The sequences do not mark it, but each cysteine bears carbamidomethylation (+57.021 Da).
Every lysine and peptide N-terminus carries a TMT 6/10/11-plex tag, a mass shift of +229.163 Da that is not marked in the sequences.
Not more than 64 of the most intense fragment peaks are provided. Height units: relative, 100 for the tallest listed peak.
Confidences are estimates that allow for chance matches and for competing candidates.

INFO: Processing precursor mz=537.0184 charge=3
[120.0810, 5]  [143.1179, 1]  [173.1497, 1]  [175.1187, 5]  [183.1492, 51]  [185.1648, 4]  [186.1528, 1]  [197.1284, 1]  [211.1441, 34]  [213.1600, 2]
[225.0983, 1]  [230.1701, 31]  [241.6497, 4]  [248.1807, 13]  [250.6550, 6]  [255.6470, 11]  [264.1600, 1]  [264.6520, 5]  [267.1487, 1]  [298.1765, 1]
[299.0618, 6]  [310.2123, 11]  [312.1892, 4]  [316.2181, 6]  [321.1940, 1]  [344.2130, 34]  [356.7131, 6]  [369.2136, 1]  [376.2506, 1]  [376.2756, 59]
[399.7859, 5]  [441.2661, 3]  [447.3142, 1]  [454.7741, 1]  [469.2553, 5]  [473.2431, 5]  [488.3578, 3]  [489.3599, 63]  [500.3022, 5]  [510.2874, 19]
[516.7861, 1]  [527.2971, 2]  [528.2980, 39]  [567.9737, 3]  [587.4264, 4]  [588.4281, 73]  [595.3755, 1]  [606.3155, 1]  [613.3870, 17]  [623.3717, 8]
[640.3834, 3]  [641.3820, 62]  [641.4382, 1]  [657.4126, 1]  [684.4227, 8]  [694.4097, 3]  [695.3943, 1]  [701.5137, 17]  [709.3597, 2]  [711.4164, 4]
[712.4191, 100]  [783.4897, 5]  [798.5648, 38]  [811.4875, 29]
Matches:
  NPSIAVPIVLK (firm, 99%)
Monoisotopic mass: 1608.0380 Da | Error: -2.9 ppm | Intensity explained: 87% | Organism: Homo sapiens | Observed mass: 1608.033 Da | Residues whose order the peaks leave open: none
Fragment matches:
712.4191 → b5
588.4281 → y3
489.3599 → y2
641.3820 → b4
376.2756 → y1
183.1492 → internal PI-CO
528.2980 → b3
798.5648 → y5
211.1441 → internal PI
344.2130 → b1
230.1701 → intact tag
811.4875 → b6
510.2874 → b3-H2O
701.5137 → y4
613.3870 → a4
310.2123 → internal VPI
623.3717 → b4-H2O
684.4227 → a5
316.2181 → a1
399.7859 → y5++
500.3022 → a3
783.4897 → a6
185.1648 → internal IV-CO
694.4097 → b5-H2O
441.2661 → b2
213.1600 → internal IV
197.1284 → internal VP
369.2136 → internal PSIA
695.3943 → b5-NH3
298.1765 → internal PSI

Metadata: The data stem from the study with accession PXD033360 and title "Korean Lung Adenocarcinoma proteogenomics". The sample originates from Homo sapiens. Recorded for this sample: material: lung tissue; clinical group: never-smoker lung adenocarcinoma without EGFR or ALK alteration; extract: tryptic peptides, high-pH reversed-phase fraction, global proteome; fraction: 23. The proteins had been digested by trypsin. Instrument: Q Exactive, HCD.